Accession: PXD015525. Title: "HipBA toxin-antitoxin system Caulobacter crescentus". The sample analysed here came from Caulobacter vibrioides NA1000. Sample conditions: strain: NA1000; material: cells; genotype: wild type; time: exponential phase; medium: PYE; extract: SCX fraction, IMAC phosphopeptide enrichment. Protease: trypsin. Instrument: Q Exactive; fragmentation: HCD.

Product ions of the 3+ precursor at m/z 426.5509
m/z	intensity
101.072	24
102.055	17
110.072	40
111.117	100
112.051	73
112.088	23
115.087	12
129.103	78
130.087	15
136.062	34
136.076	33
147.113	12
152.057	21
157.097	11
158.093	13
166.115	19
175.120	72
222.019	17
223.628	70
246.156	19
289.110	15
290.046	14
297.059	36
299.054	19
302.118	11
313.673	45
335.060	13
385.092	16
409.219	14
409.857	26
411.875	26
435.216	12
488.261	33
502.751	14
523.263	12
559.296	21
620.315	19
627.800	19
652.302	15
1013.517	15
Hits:
#1 TRRPDENYAR, 0.99
Monoisotopic mass: 1276.6272 Da
Intensity explained: 25%
Cleavages seen: 5 of 9
Residues whose order the peaks leave open: T1-D5
What each peak is:
101.072	24	unassigned
102.055	17	immonium E
110.072	40	unassigned
111.117	100	unassigned
112.051	73	unassigned
112.088	23	immonium R-NH3
115.087	12	unassigned
129.103	78	unassigned
130.087	15	unassigned
136.062	34	unassigned
136.076	33	immonium Y
147.113	12	unassigned
152.057	21	unassigned
157.097	11	unassigned
158.093	13	y1-NH3
166.115	19	unassigned
175.120	72	y1
222.019	17	unassigned
223.628	70	unassigned
246.156	19	y2
289.110	15	unassigned
290.046	14	unassigned
297.059	36	unassigned
299.054	19	unassigned
302.118	11	unassigned
313.673	45	b5++
335.060	13	unassigned
385.092	16	unassigned
409.219	14	y3
409.857	26	unassigned
411.875	26	unassigned
435.216	12	b7++
488.261	33	unassigned
502.751	14	unassigned
523.263	12	y4
559.296	21	unassigned
620.315	19	unassigned
627.800	19	unassigned
652.302	15	y5
1013.517	15	unassigned